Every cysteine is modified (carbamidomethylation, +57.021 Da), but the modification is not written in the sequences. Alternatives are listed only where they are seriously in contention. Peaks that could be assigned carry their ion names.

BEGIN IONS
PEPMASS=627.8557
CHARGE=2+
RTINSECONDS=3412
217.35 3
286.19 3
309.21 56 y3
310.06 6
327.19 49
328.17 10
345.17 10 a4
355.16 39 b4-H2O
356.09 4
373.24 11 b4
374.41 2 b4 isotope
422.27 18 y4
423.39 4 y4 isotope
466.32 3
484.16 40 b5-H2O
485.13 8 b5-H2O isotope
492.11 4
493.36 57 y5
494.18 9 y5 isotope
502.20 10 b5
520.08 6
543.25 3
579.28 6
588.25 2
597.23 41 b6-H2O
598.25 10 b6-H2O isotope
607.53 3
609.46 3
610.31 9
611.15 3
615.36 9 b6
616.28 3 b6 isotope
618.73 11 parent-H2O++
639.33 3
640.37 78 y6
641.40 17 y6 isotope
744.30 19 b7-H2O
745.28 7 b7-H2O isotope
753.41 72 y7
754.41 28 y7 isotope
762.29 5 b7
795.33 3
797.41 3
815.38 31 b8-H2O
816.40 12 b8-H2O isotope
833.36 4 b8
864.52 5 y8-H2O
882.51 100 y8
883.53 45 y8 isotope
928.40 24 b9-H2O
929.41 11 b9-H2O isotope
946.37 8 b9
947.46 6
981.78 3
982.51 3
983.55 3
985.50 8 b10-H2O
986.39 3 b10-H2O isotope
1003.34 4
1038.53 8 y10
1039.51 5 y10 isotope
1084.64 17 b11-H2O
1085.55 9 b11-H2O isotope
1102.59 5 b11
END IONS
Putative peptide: ESGVELFAIGVK(+6.02), probability 99%
PTMs: a heavy SILAC label on K12
Molecular formula: C51[13C]6H93N13O18
Calculated mass: 1253.6963 Da
Error: +0.4 ppm
Intensity explained: 86%
Cleavages seen: 8 of 11
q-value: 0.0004
Order not shown by the fragments: E1-S2, G3-V4, G10-V11

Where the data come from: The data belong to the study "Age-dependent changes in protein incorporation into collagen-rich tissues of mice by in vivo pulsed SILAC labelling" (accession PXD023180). Origin (species): Mus musculus. Sample conditions: treatment: pulsed SILAC heavy lysine diet. The peptides result from digestion with trypsin. Dissociation method: CID. Low-resolution MS/MS; allow 0.5 m/z on fragment masses.